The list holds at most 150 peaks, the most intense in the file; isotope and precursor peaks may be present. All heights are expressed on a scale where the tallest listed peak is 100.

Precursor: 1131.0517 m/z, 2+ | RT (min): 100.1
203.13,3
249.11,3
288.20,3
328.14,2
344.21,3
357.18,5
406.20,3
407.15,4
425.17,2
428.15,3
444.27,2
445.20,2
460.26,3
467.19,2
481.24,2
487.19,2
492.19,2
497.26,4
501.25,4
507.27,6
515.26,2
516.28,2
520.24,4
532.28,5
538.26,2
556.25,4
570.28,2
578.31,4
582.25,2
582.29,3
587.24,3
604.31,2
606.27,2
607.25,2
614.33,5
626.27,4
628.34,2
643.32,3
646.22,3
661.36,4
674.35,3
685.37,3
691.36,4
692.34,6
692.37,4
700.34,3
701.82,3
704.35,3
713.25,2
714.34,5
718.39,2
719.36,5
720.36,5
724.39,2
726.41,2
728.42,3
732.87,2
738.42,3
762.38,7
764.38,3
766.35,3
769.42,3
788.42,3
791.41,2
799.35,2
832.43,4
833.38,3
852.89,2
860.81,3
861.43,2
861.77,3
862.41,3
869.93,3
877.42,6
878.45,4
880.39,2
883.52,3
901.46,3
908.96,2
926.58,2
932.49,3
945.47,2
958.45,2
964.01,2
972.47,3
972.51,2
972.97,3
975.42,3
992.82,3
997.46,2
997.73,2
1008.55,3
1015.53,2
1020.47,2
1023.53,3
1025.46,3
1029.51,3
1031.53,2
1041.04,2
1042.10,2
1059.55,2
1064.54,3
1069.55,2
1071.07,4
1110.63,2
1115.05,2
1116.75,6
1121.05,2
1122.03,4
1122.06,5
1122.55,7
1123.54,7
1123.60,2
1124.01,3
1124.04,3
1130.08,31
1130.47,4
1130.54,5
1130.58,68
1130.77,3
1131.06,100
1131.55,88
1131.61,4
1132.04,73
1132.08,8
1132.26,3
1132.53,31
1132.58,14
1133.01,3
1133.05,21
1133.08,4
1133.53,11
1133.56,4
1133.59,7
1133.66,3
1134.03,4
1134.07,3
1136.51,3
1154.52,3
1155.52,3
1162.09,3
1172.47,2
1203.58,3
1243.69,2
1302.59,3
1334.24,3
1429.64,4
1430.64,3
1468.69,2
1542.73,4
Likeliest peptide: FGINC(+71.04)LIQFEDFANANAFR
Estimated confidence: high, 99%
PTMs: propionamide on C5; Mass error: +6.8 ppm; Share of listed intensity explained: 8%; Cleavages seen: 9 of 18; Source protein: NADP-dependent malic enzyme, mitochondrial (ME3, Q16798); Protein's organism: Homo sapiens; Measured neutral mass: 2260.089 Da
Ions assigned: 1122.55 (prec-NH3^2), 692.34 (y(6)), 507.27 (y(4)), 719.36 (b(6)), 1122.03 (prec-H2O^2), 1429.64 (y(12)), 1542.73 (y(13)), 578.31 (y(5)), 832.43 (b(7)), 1154.52 (y(10)), 1155.52 (y(10) iso1), 972.97 (y(16)^2 iso1), 1025.46 (y(9)), 1430.64 (y(12) iso1), 1136.51 (y(10)-H2O), 972.47 (y(16)^2), 606.27 (b(5)), 1020.47 (y(17)-NH3^2)

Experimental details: Sample origin: Homo sapiens. Recorded for this sample: material: cerebral cortex; clinical group: chronic traumatic encephalopathy; extract: sarkosyl-insoluble fraction. Cleavage enzyme: trypsin. Data were collected on timsTOF Pro.